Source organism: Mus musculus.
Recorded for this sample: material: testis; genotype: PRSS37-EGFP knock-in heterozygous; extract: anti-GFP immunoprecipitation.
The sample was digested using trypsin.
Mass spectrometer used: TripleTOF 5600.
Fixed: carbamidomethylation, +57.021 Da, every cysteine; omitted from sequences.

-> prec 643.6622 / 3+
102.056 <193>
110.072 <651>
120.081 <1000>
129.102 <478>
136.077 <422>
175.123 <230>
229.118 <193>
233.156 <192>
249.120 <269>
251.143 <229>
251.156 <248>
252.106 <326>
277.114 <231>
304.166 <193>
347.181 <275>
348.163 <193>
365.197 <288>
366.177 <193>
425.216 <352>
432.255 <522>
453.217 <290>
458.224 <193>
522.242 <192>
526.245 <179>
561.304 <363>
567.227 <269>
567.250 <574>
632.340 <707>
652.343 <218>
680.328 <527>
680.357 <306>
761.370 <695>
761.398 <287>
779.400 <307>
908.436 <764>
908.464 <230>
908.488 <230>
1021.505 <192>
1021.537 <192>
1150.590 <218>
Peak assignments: [(102.06, "Imm-E"), (110.07, "Imm-H"), (120.08, "Imm-F"), (229.12, "internal-DL"), (304.17, "y2"), (366.18, "internal-DLH"), (425.22, "a4"), (432.26, "y3"), (453.22, "b4"), (458.22, "internal-EAEK"), (561.30, "y4"), (567.25, "b5"), (632.34, "y5"), (652.34, "a6"), (680.33, "b6"), (761.37, "y6"), (761.40, "b7-H2O"), (779.40, "b7"), (908.44, "b8"), (1021.54, "b9"), (1150.59, "y9")]
Possible peptides:
1) SDLHNLVELFEAEKER, 99%
Modifications: none
Calculated mass: 1927.9640 Da
Precursor mass error: +0.4 ppm
Backbone bonds with an ion: 11 of 15
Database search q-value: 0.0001
Protein: Kinesin-like protein KIF15 (Kif15, Q6P9L6)
Location: 897-912
Measured neutral mass: 1927.965 Da